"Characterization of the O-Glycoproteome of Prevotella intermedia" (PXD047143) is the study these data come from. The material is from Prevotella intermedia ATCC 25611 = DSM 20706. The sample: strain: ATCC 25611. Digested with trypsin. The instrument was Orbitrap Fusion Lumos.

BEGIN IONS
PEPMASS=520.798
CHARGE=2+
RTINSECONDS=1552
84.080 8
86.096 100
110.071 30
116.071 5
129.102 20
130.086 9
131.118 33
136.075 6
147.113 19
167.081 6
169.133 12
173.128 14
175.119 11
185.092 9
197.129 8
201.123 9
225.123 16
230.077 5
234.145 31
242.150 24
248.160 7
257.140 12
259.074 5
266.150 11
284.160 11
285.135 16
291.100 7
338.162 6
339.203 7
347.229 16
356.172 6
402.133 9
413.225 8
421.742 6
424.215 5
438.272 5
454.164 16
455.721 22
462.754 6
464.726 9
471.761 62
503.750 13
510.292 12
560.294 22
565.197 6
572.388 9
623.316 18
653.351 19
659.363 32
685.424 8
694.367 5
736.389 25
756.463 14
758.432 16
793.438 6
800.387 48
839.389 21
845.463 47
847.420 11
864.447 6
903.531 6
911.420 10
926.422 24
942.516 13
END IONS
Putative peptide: HFAPLQVTK
Probability correct: 99%
Mods: none; Elemental formula: C49H77N13O12; Share of listed intensity explained: 29%; Measured neutral mass: 1039.581 Da
Ions assigned:
y1+: 147.113
y2+: 248.160
y3+: 347.229
y6+: 685.424
y7+: 756.463
y8+: 903.531
b2+: 285.135
b3+: 356.172
b6+: 694.367
b7+: 793.438
y1-H2O+: 129.102
y1-NH3+: 130.086
b3-H2O+: 338.162
a2+: 257.140
internal PLQ: 339.203
internal PLQV: 438.272
imm. K-NH3: 84.080
imm. L/I: 86.096
imm. H: 110.071